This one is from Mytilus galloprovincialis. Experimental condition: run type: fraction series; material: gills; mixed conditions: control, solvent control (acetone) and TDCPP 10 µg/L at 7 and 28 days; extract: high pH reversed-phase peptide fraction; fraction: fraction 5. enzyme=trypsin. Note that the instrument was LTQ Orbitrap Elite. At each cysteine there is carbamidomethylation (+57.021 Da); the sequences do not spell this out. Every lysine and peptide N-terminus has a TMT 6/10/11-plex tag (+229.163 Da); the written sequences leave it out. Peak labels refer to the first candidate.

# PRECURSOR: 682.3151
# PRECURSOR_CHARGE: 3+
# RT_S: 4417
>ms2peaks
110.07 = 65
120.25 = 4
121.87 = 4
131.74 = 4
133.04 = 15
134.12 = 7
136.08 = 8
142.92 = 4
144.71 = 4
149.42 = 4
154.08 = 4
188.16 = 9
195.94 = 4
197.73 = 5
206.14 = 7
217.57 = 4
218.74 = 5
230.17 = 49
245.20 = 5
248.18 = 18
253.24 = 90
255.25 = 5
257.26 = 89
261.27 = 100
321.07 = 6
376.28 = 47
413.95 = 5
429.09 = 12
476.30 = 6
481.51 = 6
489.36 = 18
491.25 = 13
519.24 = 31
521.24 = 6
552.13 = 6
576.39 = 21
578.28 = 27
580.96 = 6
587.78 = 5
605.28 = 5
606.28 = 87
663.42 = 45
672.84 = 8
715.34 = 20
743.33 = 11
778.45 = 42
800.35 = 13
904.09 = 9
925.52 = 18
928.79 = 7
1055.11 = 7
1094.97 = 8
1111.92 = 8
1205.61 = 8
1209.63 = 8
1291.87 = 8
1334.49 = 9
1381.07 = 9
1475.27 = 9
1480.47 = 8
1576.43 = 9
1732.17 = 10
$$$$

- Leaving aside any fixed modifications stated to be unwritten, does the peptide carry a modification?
  No reportable modification.

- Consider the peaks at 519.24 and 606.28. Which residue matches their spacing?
  The step is 87.04; serine (S) has residue mass 87.03 and matches it.

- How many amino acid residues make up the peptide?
  It has 13 residues.

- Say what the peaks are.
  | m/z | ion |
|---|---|
| 110.07 | imm. H |
| 133.04 | imm. C(cam) |
| 230.17 | whole tag |
| 321.07 | int CC |
| 376.28 | y1 |
| 489.36 | y2 |
| 491.25 | a2 |
| 519.24 | b2 |
| 576.39 | y3 |
| 578.28 | a3 |
| 606.28 | b3 |
| 663.42 | y4 |
| 715.34 | a4 |
| 743.33 | b4 |
| 778.45 | y5 |
| 800.35 | b5 |
| 925.52 | y6 |

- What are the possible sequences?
  CESHGCCFDSSIK
Posterior probability: 99%
Other contenders: n/a